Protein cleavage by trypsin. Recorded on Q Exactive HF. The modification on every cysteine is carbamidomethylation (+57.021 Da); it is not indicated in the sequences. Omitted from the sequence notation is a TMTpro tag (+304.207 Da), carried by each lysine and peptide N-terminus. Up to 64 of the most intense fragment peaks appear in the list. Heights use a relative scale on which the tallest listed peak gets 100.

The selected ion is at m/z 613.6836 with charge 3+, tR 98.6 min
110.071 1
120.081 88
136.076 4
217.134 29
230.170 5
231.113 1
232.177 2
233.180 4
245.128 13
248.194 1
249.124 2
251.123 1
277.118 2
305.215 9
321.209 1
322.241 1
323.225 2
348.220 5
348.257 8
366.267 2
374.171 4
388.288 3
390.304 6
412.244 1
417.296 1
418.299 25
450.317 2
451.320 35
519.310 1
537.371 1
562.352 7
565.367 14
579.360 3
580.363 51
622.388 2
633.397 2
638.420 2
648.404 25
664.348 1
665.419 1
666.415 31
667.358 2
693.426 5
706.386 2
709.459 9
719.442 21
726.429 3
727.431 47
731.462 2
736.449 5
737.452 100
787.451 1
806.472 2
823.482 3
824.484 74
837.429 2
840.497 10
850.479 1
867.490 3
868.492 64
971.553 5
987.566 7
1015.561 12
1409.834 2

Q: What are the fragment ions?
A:
ion	m/z
y1	451.320
y2	580.363
y3	727.431
y4	824.484
y5	971.553
b1	418.299
b2	565.367
b3	666.415
b4	737.452
b5	868.492
b6	1015.561
y2-18	562.352
y4-18	806.472
b3-18	648.404
b4-18	719.442
b5-18	850.479
a1	390.304
a2	537.371
a3	638.420
a4	709.459
a5	840.497
a6	987.566
int(FP-28)	217.134
int(FT-18)	231.113
int(FP)	245.128
int(FT)	249.124
int(FE)	277.118
int(PFE)	374.171
imm. F	120.081
cleaved tag	305.215

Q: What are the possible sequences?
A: IFTAMFPFEK
How sure: very high

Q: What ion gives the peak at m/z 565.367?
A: What appears at m/z 565.367 is b2, namely the first 2 residues (IF), charge 1+.

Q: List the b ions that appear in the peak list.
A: b1, b2, b3, b4, b5 and b6.

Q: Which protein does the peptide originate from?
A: Integrin subunit alpha D (Itgam, A0A0G2K4L8), residues 760 to 769.